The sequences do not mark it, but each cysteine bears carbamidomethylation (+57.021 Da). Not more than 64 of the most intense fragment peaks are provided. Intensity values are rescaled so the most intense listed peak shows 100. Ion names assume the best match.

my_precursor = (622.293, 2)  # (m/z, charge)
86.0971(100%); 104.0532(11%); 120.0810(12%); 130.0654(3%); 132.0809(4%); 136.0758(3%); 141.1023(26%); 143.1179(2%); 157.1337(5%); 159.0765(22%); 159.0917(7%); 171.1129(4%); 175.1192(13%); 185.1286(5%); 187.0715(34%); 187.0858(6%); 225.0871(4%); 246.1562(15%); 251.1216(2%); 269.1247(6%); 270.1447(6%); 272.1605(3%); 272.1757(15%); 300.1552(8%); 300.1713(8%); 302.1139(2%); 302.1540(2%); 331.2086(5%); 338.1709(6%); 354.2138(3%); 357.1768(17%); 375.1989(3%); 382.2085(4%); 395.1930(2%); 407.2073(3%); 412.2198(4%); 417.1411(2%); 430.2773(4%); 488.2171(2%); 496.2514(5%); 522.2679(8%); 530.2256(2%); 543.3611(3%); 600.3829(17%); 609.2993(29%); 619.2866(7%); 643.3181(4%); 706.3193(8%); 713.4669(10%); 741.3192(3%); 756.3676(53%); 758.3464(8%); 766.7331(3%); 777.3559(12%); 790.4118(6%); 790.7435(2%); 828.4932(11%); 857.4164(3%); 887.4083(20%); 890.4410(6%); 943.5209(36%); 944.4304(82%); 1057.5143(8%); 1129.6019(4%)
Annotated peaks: {"86.0971": "imm. L/I", "944.4304": "y_8+", "756.3676": "y_6+", "187.0715": "b_2+", "609.2993": "y_5+", "159.0765": "a_2+", "887.4083": "y_7+", "357.1768": "b_4+", "246.1562": "y_2+", "175.1192": "y_1+", "120.0810": "imm. F", "104.0532": "imm. M", "300.1552": "b_3+", "522.2679": "y_4+", "1057.5143": "y_9+", "157.1337": "internal AL-CO", "185.1286": "internal AL", "171.1129": "internal LG", "375.1989": "y_3+", "272.1605": "a_3+", "488.2171": "b_5+", "143.1179": "internal LG-CO", "302.1540": "internal LGM"}
Sequence: DALGMFSFEAR
Assignment confidence: 99%
Lower-ranked matches: none close
Formula: C55H82N14O17S; Matched intensity: 62%; Cleavages seen: 9 of 10; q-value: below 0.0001; Protein: Tryptophan--tRNA ligase (trpS, Q0KEA6); Organism: Cupriavidus necator; Precursor neutral mass: 1242.571 Da; Order not fixed by the main ion series: D1-A2

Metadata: The specimen is from Cupriavidus necator H16. Recorded for this sample: strain: H16 (DSM 428); genome: GCA_000009285.2; material: whole cells; setting: chemostat steady state; medium: minimal medium, ammonium limitation (fructose carbon source); dilution rate: 0.25 per hour. Digestion protease: trypsin. Tandem mass spectra were obtained on Q Exactive HF by means of HCD fragmentation.